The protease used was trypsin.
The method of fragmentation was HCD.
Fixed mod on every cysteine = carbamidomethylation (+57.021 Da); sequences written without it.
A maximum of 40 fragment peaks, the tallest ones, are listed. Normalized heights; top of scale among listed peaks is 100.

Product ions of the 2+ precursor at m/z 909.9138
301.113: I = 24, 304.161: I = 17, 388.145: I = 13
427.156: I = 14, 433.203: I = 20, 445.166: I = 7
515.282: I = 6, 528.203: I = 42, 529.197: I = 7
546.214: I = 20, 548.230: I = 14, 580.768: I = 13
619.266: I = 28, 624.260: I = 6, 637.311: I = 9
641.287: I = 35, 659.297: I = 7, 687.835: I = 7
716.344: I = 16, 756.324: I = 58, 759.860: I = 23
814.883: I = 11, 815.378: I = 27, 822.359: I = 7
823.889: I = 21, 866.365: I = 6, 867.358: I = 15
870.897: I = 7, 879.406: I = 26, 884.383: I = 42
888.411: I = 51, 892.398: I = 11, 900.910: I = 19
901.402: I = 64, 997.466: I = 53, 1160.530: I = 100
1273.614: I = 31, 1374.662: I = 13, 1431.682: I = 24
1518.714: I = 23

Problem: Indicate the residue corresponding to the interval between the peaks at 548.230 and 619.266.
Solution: The two peaks differ by 71.036; this matches alanine (A), residue mass 71.037.

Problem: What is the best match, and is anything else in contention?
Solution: [Carbamyl]-EQSGTIYLQHADEER
Chance of being right: 99%

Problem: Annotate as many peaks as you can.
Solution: 301.113 b2, 304.161 y2, 388.145 b3, 427.156 b4-H2O, 433.203 y3, 445.166 b4, 528.203 b5-H2O, 546.214 b5, 548.230 y4, 580.768 y9++, 619.266 y5, 637.311 y10++, 641.287 b6-H2O, 659.297 b6, 687.835 y11++, 716.344 y12++, 756.324 y6, 759.860 y13++, 814.883 y14-H2O++, 815.378 y14-NH3++, 822.359 b7, 823.889 y14++, 866.365 y7-H2O, 867.358 y7-NH3, 884.383 y7, 900.910 p-H2O++, 901.402 p-NH3++, 997.466 y8, 1160.530 y9, 1273.614 y10, 1374.662 y11, 1431.682 y12, 1518.714 y13